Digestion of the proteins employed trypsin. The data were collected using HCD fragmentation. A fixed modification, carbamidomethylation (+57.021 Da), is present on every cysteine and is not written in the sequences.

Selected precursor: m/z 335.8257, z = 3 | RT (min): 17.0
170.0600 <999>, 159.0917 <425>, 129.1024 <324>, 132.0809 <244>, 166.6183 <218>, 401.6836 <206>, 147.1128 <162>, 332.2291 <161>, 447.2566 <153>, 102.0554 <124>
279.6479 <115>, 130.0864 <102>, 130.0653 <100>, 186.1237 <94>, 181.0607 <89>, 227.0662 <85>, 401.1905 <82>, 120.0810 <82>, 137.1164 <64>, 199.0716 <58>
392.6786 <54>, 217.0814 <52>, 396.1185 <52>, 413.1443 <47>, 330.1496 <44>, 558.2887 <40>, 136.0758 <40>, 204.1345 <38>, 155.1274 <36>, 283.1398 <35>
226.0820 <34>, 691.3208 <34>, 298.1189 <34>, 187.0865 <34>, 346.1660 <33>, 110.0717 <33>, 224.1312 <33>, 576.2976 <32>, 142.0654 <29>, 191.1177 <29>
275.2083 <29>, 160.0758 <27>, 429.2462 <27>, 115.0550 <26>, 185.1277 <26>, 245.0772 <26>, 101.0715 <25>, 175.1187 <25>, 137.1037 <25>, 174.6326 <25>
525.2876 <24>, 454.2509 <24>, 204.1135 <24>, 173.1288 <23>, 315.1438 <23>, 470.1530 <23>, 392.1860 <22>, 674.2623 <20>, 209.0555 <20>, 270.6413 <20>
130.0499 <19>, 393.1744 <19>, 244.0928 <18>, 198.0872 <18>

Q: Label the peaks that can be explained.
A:
mz,ion
147.1128,y1
275.2083,y2
332.2291,y3
166.6183,y3^2+
447.2566,y4
224.1312,y4^2+
576.2976,y5
691.3208,y6
346.1660,y6^2+
315.1438,b2
129.1024,y1-H2O
130.0864,y1-NH3
429.2462,y4-H2O
558.2887,y5-H2O
279.6479,y5-H2O^2+
401.1905,y7-H2O^2+
401.6836,y7-NH3^2+
298.1189,b2-NH3
413.1443,b3-NH3
330.1496,parent-NH3^3+
101.0715,imm Q
102.0554,imm E
159.0917,imm W

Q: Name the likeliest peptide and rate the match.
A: WQDEDGKK (prob. 0.99)

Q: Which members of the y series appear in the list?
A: y1, y2, y3, y4, y5 and y6.

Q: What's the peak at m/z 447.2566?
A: m/z 447.2566 represents y4, namely the last 4 residues (DGKK), charge 1+.

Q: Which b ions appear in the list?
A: b2.

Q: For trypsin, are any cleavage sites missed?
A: Missed sites: 1, after K7.